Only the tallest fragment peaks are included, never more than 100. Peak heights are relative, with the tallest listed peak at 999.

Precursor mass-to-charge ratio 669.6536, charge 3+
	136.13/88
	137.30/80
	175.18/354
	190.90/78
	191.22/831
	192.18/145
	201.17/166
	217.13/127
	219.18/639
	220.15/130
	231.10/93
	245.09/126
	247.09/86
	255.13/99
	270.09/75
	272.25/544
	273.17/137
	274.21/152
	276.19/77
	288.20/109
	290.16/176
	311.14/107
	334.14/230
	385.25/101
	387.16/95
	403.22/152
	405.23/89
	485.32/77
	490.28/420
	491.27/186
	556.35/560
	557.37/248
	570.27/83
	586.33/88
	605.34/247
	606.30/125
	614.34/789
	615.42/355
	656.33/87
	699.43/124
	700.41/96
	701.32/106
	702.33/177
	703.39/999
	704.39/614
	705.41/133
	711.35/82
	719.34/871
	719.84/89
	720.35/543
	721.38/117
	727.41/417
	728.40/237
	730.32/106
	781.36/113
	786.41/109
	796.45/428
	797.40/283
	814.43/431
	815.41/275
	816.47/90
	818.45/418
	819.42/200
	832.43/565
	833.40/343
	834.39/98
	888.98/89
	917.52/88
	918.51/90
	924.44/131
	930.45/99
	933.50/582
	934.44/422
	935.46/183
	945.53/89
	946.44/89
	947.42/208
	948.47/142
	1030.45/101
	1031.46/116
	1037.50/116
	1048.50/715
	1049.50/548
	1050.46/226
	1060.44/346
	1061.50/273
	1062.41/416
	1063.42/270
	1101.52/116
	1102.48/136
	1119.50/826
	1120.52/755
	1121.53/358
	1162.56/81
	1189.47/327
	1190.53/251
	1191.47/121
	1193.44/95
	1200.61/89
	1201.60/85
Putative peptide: RNLTEISMDEVNDSIDR
Estimated confidence: firm, 99%
Mods: none
Elemental formula: C80H135N25O33S
Theoretical neutral mass: 2005.9375 Da
Share of listed intensity explained: 38%
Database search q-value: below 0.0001
Taxon: Trichodesmium erythraeum
Labelled peaks: b2(2+) (136.13), y1 (175.18), y2 (290.16), y3-H2O (385.25), y3 (403.22), b4 (485.32), y4 (490.28), y4 M+1 (491.27), a5 or b10-H2O(2+) (586.33), y5 (605.34), y5 M+1 (606.30), b5 (614.34), b5 M+1 (615.42), a6 (699.43), y6-H2O (701.32), y6-NH3 or b12(2+) (702.33), y6 (719.34), b6 (727.41), b6 M+1 (728.40), a7 (786.41), b7-H2O (796.45), b7 (814.43), b7 M+1 (815.41), y7 (818.45), y7 M+1 (819.42), y8-NH3 (930.45), b8 (945.53), y8 (947.42), y8 M+1 (948.47), b9 (1060.44), b9 M+1 (1061.50), y9 (1062.41), y9 M+1 (1063.42), b10 (1189.47), b10 M+1 (1190.53), y10 (1193.44)

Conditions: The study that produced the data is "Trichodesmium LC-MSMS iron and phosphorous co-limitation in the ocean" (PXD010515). Sample organism: Trichodesmium erythraeum IMS101. Sample details: strain: IMS101. Proteins were subjected to digestion with trypsin. Mass spectrometer used: Orbitrap Fusion. Low-resolution MS/MS; allow 0.5 m/z on fragment masses.